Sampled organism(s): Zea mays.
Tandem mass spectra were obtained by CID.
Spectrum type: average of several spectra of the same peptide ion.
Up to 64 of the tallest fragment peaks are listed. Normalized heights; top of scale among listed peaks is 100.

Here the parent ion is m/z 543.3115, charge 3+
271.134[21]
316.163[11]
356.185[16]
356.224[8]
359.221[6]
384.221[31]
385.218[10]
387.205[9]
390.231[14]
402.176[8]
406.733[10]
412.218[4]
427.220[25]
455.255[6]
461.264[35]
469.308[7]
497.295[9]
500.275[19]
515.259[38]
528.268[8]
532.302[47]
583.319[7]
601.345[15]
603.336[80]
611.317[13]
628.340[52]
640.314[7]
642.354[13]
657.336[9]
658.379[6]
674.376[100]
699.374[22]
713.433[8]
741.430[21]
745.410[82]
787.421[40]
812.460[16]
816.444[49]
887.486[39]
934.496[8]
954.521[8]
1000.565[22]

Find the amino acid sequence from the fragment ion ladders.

A precursor at m/z 543.3115 with charge 3+ means a neutral mass of 1626.913 Da.

y ions, from the C-terminus, starting at water plus a proton (19.018):
y ion 390.231: +371.213 = a stretch of undetermined residues
y ion 461.264: +71.033 = A
y ion 532.302: +71.038 = A
y ion 603.336: +71.034 = A
y ion 674.376: +71.040 = A
y ion 745.410: +71.034 = A
y ion 816.444: +71.034 = A
y ion 887.486: +71.042 = A
y ion 1000.565: +113.079 = L/I
Subtracting the last y ion from MH+: 627.35 = a stretch of undetermined residues

With a proton (1.007) as the starting point, the b ladder from the N-terminus reads:
b ion 271.134: +270.127 = a gap that could be N + R
b ion 384.221: +113.087 = L/I
b ion 515.259: +131.038 = M
b ion 628.340: +113.081 = L/I
b ion 741.430: +113.090 = L/I
b ion 812.460: +71.030 = A
b ion 954.521: +142.061 = possibly A + A

Reading, N- to C-terminus: <270.127>LMLLAAAAAAA<371.213> (unresolved stretches are given as masses). Mass does not tell L from I, so L stands for either.

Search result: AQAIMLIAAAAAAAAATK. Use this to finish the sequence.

Gap 270.127 -> AQA (270.133)
Gap 371.213 -> AATK (371.217)
The peptide's calculated mass is 1626.913 Da.

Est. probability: 0.99
Peak identities:
y4+: 390.231
y5+: 461.264
y6+: 532.302
y7+: 603.336
y8+: 674.376
y9+: 745.410
y10+: 816.444
y11+: 887.486
y12+: 1000.565
b3+: 271.134
b4+: 384.221
b5+: 515.259
b6+: 628.340
b7+: 741.430
b8+: 812.460
b10+: 954.521
y8-NH3+: 657.336
b6-NH3+: 611.317
a4+: 356.224
a7+: 713.433
internal-AIM: 316.163
b4+ isotope: 385.218